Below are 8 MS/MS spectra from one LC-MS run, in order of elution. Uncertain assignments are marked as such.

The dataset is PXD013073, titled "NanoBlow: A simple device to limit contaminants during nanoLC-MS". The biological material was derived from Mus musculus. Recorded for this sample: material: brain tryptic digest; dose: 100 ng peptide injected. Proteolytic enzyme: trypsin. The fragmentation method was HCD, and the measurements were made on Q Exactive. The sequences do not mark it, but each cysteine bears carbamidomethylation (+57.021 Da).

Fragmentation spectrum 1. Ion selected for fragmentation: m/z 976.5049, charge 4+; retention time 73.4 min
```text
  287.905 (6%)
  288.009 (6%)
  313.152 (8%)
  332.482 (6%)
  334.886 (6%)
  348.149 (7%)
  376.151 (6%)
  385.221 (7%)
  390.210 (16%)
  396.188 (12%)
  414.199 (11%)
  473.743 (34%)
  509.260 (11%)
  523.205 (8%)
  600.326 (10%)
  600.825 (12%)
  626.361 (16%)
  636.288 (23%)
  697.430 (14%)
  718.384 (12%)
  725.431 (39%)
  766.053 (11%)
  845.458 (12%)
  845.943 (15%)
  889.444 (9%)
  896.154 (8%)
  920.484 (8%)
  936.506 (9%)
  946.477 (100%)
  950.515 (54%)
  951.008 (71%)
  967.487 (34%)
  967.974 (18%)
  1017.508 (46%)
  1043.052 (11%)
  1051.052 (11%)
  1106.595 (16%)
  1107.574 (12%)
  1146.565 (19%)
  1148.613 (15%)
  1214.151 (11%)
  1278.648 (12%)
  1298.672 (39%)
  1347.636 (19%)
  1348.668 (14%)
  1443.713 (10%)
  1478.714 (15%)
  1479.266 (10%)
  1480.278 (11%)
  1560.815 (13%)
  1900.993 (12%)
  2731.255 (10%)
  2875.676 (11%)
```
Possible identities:
#1 RVEIQVPKPAEAPN(+0.98)CPLPSQTLENSEAPMSQLQSR (prob. 0.75)
Labelled peaks: internal PSQ 313.152; b3 385.221; y3 390.210; internal PSQT 414.199; y8^2 473.743; y9^2 509.260; b5 626.361; y6 718.384; b6 725.431; b15^2 845.943; y8 946.477; b17^2 951.008; y9 1017.508; b19^2 1043.052; y10 1146.565; b21-H2O^2 1148.613; b22^2 1214.151; b23^2 1278.648; y12 1347.636; b26^2 1443.713; b27^2 1479.266; b17 1900.993

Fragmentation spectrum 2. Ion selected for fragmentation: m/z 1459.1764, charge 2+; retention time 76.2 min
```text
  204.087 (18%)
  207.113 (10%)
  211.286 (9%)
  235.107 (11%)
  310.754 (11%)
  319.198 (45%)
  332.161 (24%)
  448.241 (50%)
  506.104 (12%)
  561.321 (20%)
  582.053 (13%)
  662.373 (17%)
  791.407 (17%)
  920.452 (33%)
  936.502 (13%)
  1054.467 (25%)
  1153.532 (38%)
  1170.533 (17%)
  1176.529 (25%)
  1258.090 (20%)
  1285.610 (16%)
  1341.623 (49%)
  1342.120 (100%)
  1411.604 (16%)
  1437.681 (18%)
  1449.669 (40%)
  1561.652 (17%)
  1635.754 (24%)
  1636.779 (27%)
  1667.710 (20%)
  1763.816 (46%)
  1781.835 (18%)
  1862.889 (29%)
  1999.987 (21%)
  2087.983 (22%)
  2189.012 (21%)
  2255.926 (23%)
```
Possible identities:
#1 SFPAYYTSHVQEEQTEVEETIEATK selected as M+1 (prob. 0.75)
#2 SFPAYYTSHVQ(+0.98)EEQTEVEETIEATK (prob. 0.15)
Labelled peaks (first sequence): a2 207.113; b2 235.107; y3 319.198; b3 332.161; y4 448.241; y5 561.321; y6 662.373; y7 791.407; y8 920.452; b9 1054.467; b10 1153.532; y23^2 1341.623; y23^2 13C 1342.120; precursor-H2O^2 1449.669; y14 1635.754; b14 1667.710; y15 1763.816; y16 1862.889

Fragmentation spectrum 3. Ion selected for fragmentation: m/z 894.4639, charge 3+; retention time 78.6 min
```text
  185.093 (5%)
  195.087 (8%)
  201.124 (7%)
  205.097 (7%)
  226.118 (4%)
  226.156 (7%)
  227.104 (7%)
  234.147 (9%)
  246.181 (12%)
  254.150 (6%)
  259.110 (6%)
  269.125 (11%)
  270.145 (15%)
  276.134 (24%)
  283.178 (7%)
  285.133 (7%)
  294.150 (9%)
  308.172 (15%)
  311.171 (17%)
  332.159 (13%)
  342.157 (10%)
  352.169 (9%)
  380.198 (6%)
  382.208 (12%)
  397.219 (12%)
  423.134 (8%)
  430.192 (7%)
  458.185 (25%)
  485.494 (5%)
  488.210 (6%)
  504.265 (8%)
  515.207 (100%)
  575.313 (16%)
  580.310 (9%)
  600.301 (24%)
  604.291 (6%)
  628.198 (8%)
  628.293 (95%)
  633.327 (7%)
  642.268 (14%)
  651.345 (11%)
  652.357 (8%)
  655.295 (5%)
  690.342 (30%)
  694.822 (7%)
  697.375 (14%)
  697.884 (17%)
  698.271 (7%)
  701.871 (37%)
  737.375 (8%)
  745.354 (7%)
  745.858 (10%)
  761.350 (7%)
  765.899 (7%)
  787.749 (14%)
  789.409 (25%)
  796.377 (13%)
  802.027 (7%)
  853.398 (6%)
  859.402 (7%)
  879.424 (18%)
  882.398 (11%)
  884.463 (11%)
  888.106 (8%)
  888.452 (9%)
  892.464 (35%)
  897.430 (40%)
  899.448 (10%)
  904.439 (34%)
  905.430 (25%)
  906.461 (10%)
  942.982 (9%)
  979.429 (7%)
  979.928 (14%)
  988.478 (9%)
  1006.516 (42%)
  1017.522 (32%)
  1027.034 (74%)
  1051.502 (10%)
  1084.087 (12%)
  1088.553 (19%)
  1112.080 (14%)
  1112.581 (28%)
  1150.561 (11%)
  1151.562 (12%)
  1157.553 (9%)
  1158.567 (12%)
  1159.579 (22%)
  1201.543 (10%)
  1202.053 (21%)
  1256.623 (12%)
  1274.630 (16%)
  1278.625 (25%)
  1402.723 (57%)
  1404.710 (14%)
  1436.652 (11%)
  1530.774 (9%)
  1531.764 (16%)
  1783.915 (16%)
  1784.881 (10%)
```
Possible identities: no confident match

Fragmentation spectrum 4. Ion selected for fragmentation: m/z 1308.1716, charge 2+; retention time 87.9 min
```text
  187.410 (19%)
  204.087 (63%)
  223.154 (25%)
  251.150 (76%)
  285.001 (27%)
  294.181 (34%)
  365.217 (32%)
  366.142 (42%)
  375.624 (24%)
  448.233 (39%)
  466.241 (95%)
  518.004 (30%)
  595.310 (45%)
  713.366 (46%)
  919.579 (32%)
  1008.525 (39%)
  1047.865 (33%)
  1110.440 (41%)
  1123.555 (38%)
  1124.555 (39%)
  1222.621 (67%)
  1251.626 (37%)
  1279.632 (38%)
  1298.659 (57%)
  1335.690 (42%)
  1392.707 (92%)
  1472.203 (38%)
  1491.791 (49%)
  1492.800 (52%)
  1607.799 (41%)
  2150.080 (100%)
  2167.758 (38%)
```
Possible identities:
#1 LHGGTPANFLDVGGGATVQQVTEAFK selected as M+1 (prob. 0.90)
Modified residues: none
Molecular formula: C116H180N32O37
Explained intensity: 58%
Bond coverage: 9 of 25
Labelled peaks: a2 223.154; b2 251.150; y2 294.181; y3 365.217; b5-H2O 448.233; b5 466.241; y5 595.310; b10 1008.525; b11 1123.555; b11 13C 1124.555; b12 1222.621; b13 1279.632; precursor-H2O^2 1298.659; y13 1335.690; y14 1392.707; y15 1491.791; y15 13C 1492.800

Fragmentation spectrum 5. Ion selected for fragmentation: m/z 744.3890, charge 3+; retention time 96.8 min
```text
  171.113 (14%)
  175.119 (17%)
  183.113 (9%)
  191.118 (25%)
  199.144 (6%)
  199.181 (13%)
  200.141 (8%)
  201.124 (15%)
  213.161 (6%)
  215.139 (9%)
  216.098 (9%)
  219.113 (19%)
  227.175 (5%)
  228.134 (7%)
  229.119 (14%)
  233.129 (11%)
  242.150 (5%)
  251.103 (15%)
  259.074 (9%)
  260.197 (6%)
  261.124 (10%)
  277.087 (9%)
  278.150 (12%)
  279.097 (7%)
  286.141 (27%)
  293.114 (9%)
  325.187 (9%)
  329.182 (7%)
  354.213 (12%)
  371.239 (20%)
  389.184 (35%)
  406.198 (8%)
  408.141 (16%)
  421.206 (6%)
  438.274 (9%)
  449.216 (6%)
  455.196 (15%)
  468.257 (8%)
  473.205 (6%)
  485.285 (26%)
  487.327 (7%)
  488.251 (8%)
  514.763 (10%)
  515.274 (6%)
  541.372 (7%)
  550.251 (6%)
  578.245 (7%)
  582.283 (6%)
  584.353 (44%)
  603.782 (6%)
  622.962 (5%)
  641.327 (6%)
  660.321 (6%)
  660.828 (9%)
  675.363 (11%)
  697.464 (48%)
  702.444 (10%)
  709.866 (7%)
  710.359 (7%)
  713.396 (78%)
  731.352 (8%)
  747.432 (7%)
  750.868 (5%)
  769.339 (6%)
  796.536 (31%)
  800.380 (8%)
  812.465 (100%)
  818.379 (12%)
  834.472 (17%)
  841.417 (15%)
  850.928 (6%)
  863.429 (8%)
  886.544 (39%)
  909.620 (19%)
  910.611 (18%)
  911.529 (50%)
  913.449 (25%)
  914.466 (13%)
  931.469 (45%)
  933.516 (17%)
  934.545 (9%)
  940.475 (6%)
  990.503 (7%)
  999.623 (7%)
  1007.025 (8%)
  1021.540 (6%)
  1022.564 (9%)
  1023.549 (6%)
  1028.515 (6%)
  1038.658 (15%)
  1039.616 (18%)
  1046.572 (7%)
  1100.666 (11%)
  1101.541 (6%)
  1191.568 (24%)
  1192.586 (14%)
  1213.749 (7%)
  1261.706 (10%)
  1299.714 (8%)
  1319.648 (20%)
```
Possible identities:
#1 AFLDFHSLPYQVVEVNPVR selected as M+1 (prob. 0.85)
Modified residues: none
Molecular formula: C105H156N26O28
Explained intensity: 51%
Bond coverage: 13 of 18
Labelled peaks: y1 175.119; internal SL-H2O 183.113; a2 191.118; internal VV 199.144; internal QV-CO 200.141; internal SL 201.124; b2 219.113; internal QV 228.134; internal LD 229.119; internal PY-CO 233.129; internal PY 261.124; y3-NH3 354.213; y3 371.239; internal PYQ 389.184; y4-NH3 468.257; y4 485.285; internal PYQV 488.251; b9^2 514.763; y5 584.353; b11^2 660.321; b11^2 13C 660.828; b12^2 709.866; y6 713.396; b6 731.352; b13-NH3^2 750.868; b7-H2O 800.380; y7 812.465; b7 818.379; y8 911.529; b8-H2O 913.449; b8 931.469; y9-NH3 1022.564; b9 1028.515; b10 1191.568; y11 1299.714; b11 1319.648

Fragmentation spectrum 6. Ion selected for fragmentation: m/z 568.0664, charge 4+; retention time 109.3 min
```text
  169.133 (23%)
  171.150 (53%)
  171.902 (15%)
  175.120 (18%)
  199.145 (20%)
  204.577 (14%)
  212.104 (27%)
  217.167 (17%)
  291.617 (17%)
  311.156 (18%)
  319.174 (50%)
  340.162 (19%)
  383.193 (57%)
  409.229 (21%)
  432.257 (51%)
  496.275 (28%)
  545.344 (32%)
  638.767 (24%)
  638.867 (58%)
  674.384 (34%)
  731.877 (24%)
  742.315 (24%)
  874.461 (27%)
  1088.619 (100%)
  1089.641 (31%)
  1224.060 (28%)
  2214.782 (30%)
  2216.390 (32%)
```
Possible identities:
#1 VVPVADIITPNQFEAELLSGR selected as M+1 (prob. 0.75)
#2 VVPVADIITPN(+0.98)QFEAELLSGR (prob. 0.10)
Labelled peaks (first sequence): a2 171.150; y1 175.120; b2 199.145; y3 319.174; internal PNQ 340.162; internal PVAD 383.193; y4 432.257; internal PVADI 496.275; y5 545.344; y6 674.384; y8 874.461

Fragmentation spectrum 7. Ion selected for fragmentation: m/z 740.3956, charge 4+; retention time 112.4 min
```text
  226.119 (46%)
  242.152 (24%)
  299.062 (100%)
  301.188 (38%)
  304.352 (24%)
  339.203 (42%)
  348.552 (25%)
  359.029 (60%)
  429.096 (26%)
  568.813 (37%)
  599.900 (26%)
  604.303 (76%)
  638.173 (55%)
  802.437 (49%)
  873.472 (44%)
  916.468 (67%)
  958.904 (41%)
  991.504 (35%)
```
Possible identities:
#1 LQDAFSALGQSCLLELPQIAVVGGQSAGK selected as M+1 (prob. 0.55)
Labelled peaks: b2 242.152; internal LPQ 339.203; y7 604.303; y9 802.437; y10 873.472

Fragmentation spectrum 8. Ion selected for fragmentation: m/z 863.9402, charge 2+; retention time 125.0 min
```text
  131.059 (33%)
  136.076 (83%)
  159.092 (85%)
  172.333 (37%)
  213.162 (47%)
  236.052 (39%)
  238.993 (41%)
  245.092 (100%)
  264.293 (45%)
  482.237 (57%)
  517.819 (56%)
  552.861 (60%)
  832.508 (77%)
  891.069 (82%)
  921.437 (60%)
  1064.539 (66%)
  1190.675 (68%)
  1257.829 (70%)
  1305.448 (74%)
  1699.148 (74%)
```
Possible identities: unidentified